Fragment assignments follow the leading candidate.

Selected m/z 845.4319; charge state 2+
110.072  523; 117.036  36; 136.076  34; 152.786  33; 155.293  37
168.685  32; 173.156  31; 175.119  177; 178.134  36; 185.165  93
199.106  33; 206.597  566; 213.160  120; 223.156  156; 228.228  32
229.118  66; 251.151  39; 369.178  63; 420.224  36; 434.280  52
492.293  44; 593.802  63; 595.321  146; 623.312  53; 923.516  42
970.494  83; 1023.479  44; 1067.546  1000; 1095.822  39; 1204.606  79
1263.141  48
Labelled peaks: 175.12 (y1); 492.29 (y4); 970.49 (y8); 1067.55 (y9); 1204.61 (y10); 229.12 (b2); 623.31 (b6); 593.80 (y10-18(2+)); 595.32 (a6); 110.07 (imm(H))
Rank 1: LDVSAHPFTTEFGIR
Certainty: 90%
Mods: none | Error: -1.8 ppm | Bonds covered: 6 of 14 | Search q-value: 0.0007 | From protein: Thermostable carboxypeptidase 1 (PF0456, Q8U3L0) | Location: 233-247 | Residues whose order the peaks leave open: L1-D2, V3-A5, F8-E11, F12-I14

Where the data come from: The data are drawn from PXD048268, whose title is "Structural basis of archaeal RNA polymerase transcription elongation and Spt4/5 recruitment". Organism(s): Pyrococcus furiosus. Sample details: material: His-tag affinity eluate from cell lysate; genotype: His-tagged rpoD (RNA polymerase subunit D); treatment: pulldown bait: His-tagged RNA polymerase; time: 12 hours growth; medium: half-strength SME with yeast extract, peptone, pyruvate; setting: 95 °C, anaerobic. Digestion protease: trypsin. Acquired on Q Exactive HF.